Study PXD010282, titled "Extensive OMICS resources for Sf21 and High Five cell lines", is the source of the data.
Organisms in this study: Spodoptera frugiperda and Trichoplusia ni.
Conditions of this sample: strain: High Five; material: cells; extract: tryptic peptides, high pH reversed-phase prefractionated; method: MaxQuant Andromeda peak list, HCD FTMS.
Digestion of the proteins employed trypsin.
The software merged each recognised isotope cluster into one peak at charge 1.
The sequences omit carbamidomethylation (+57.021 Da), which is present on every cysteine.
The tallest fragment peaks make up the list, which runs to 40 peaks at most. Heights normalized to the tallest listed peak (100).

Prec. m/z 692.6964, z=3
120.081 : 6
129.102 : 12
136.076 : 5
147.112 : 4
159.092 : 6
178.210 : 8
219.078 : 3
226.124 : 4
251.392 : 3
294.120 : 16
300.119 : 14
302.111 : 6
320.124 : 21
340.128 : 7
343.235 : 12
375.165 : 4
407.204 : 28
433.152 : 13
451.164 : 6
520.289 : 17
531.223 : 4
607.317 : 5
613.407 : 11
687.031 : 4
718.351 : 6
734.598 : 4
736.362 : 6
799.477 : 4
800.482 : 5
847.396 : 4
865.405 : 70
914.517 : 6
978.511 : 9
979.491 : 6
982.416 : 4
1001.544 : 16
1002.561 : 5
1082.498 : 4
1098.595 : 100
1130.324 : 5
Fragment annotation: 147.112 -> y1 +K, 343.235 -> y3 +PV, 613.407 -> y6 +AAK, 799.477 -> y7 +W, 914.517 -> y8 +D, 1001.544 -> y9 +S, 1098.595 -> y10 +P, 294.120 -> b2 +[+27.9949]-QH, 407.204 -> b3 +L, 520.289 -> b4 +L, 607.317 -> b5 +S, 736.362 -> b6 +E, 865.405 -> b7 +E, 129.102 -> y1-H2O, 718.351 -> b6-H2O, 847.396 -> b7-H2O, 687.031 -> prec-NH3+++, 300.119 -> internal PSD, 302.111 -> internal DW, 159.092 -> Imm-W
Top hit: [+27.9949]-QHLLSEELPSDWAAKPVK (prob. 90%)
Formula: C94H146N24O29
Precursor mass error: -0.7 ppm
Backbone bonds with an ion: 13 of 17
Protein match: Protein disulfide-isomerase (LOC113501048, A0A7E5WAY7)
Measured neutral mass: 2075.067 Da
Order not shown by the fragments: Q1-H2, A13-K15, P16-V17